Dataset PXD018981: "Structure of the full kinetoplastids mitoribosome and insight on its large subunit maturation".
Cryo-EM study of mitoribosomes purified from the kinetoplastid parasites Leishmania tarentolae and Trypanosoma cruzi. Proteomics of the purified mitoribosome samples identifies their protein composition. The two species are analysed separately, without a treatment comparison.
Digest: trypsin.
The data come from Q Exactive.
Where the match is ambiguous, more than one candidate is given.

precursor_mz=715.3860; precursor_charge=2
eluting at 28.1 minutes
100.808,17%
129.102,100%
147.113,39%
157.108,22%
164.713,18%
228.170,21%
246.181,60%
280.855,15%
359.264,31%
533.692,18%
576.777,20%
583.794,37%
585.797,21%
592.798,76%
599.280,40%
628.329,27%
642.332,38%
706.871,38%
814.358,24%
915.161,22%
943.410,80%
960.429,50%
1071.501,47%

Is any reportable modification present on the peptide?
No, there is none to report.

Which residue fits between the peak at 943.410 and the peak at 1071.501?
Taking the difference yields 128.091, in agreement with lysine (K), residue mass 128.095.

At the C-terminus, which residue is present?
Lysine, symbol K.

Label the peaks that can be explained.
147.11: y1 +K | 246.18: y2 +V | 359.26: y3 +L | 599.28: b5 | 943.41: b8 +TNE | 1071.50: b9 +K | 592.80: b10^2+ +L | 642.33: b11^2+ +V | 129.10: y1-H2O | 228.17: y2-H2O | 628.33: y11-H2O^2+ | 583.79: b10-H2O^2+ | 706.87: parent-NH3^2+

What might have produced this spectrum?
{"RPETDTNEKLVK": "near certain"}